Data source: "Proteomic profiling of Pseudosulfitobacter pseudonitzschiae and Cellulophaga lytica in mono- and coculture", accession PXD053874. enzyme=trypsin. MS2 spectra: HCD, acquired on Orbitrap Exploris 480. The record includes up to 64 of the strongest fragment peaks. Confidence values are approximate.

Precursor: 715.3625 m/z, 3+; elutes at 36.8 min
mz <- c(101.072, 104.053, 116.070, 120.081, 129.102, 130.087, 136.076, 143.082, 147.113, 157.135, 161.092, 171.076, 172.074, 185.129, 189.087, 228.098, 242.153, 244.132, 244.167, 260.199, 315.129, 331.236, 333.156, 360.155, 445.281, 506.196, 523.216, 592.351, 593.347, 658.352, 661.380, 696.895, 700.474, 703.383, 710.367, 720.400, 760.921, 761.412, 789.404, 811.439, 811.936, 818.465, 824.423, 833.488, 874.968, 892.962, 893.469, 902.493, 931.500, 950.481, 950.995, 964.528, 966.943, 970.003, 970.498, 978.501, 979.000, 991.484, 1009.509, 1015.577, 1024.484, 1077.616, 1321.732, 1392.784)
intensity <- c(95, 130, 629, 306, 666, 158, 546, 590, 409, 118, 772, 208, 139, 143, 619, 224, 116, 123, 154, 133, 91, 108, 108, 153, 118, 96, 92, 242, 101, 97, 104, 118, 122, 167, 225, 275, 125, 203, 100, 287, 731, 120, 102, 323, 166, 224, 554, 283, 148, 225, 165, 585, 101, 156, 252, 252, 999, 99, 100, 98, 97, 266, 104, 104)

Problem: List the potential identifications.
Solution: STGNYTEADKIMLQFNAIK - confident

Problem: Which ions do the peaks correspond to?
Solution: [(161.092, "a_2"), (129.102, "y_1-H2O"), (189.087, "b_2"), (964.528, "y_8"), (136.076, "immonium Y"), (147.113, "y_1"), (833.488, "y_7"), (120.081, "immonium F"), (811.439, "y_14²⁺"), (720.400, "y_6"), (1077.616, "y_9"), (978.501, "y_17²⁺"), (970.498, "y_17-NH3²⁺ M+1"), (592.351, "y_5"), (228.098, "b_3-H2O"), (892.962, "y_15²⁺"), (171.076, "b_2-H2O"), (703.383, "y_6-NH3"), (130.087, "y_1-NH3"), (970.003, "y_17-NH3²⁺"), (360.155, "b_4"), (185.129, "AI internal"), (172.074, "GN internal"), (260.199, "y_2"), (104.053, "immonium M"), (760.921, "y_13²⁺"), (244.132, "DK internal"), (445.281, "y_4"), (157.135, "AI-CO internal"), (242.153, "LQ internal"), (331.236, "y_3"), (333.156, "FNA internal"), (506.196, "b_5-NH3"), (101.072, "immonium Q"), (523.216, "b_5")]

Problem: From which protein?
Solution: OmpA/MotB domain protein (Celly_2434, F0RHI5, Cellulophaga lytica), residues 105 to 123.

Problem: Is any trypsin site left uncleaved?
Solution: Missed cleavage count: 1; located after K10.